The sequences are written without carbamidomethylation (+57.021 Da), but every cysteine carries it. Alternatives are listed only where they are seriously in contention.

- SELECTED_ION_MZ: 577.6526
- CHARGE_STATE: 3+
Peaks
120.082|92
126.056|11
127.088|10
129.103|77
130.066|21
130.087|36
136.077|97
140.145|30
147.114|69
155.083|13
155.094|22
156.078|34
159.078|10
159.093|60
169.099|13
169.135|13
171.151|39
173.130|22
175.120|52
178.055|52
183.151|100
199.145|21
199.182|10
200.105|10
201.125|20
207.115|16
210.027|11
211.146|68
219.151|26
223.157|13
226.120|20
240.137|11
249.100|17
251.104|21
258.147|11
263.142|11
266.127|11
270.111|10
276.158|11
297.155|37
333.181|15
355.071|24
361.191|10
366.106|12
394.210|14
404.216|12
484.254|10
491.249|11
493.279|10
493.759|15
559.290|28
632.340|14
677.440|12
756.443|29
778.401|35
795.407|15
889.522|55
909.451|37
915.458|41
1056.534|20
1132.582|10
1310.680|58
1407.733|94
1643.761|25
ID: LPLPPAQVHSSLSAGEK (confidence 0.99)
PTMs: none
Formula: C77H127N21O24
Share of listed intensity explained: 38%
From protein: RAS protein activator like-3 (RASAL3, Q86YV0)
Residues: 750-766
Taxon: Homo sapiens
Measured neutral mass: 1729.936 Da
Residues whose order the peaks leave open: L1-P2, P5-V8, S10-L12
Fragment matches: 129.103 y1-H2O, 130.087 y1-NH3, 147.114 y1, 183.151 a2, 211.146 b2, 258.147 y2-H2O, 276.158 y2, 297.155 int PAQ, 333.181 y3, 394.210 int PPAQ, 404.216 y4, 491.249 y5, 493.279 int PPAQV, 778.401 y8, 915.458 y9, 1310.680 y13, 1407.733 y14

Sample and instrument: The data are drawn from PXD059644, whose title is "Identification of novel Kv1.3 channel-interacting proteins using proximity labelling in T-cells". The sample is from Homo sapiens. Recorded for this sample: strain: Jurkat clone E6-1; material: cells; medium: RPMI-1640 with 10% FBS. Protein digestion was performed with trypsin. Data were collected on Q Exactive. Fragments with a clear isotope pattern were recalculated as singly charged ions.